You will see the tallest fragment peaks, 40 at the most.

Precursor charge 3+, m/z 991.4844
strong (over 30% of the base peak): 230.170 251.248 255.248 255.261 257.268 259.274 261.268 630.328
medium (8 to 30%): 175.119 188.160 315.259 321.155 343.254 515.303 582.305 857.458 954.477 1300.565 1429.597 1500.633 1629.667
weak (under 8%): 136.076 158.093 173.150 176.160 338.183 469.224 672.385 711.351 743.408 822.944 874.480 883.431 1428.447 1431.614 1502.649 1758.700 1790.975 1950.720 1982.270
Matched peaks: 175.119 = y1 | 338.183 = y2 | 469.224 = y3 | 582.305 = y4 | 711.351 = y5 | 883.431 = y7 | 954.477 = y8 | 1300.565 = y11 | 1429.597 = y12 | 1500.633 = y13 | 1629.667 = y14 | 1758.700 = y15 | 343.254 = b1 | 515.303 = b3 | 630.328 = b4 | 743.408 = b5 | 857.458 = b6 | 672.385 = b8^2+ | 158.093 = y1-17 | 321.155 = y2-17 | 315.259 = a1 | 136.076 = immonium Y | 230.170 = tag ion
Matches:
1) [+229.1629]-LGDDLNK[+229.1629]EEAEGC[+57.0215]EATAEIMYR (99%)
Mods: a TMT 6/10/11-plex tag on the N-terminus, a TMT 6/10/11-plex tag on K7 and carbamidomethylation on C13
Calculated mass: 2971.4309 Da
Intensity explained: 42%
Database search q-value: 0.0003
Organism: Mytilus galloprovincialis
Measured neutral mass: 2971.431 Da
Order not fixed by the main ion series: G2-D3, G12-E14, T16-A17

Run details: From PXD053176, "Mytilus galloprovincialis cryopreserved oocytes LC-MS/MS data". The specimen is from Mytilus galloprovincialis. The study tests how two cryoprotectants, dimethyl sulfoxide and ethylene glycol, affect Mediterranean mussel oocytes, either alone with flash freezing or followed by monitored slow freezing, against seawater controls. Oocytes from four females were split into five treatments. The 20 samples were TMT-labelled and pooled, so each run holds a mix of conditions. Proteins were subjected to digestion with trypsin. Measurements were performed with LTQ Orbitrap Elite as the instrument.